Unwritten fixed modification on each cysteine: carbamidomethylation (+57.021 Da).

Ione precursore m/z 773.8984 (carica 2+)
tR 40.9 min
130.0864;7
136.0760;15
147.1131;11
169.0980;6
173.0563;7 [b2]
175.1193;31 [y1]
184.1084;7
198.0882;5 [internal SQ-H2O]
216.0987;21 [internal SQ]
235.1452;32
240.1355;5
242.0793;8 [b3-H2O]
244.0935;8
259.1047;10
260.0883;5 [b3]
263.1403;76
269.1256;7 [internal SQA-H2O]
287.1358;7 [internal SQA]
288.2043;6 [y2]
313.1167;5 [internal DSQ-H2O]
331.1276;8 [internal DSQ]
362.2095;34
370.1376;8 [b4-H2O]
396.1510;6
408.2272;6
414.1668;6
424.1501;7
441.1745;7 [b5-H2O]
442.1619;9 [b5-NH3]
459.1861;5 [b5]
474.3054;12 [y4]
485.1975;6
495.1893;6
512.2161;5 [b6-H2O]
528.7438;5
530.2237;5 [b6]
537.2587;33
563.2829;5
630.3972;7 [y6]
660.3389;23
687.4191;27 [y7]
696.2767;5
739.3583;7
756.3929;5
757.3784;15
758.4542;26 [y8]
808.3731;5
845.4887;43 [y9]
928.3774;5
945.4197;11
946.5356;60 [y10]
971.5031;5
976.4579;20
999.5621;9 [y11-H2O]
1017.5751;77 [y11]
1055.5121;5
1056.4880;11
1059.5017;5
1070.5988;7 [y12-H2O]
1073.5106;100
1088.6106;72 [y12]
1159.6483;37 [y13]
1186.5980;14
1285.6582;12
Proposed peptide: GDSQAAATSAGGVSVLR 99%
Formula: C62H107N21O25
Calculated monoisotopic mass: 1545.7747 Da
Bond coverage: 13 of 16
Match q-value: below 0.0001
From protein: Kelch repeat and BTB domain-containing protein 11 (KBTBD11, A0A6J2DGM4)
Position in protein: 588-604
Measured neutral mass: 1545.782 Da

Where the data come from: Taxon: Zalophus californianus. Recorded for this sample: material: cerebrospinal fluid; setting: stranded animals in rehabilitation, collected post-mortem. Enzymatic digestion was performed using trypsin. Source instrument: Orbitrap Fusion Lumos.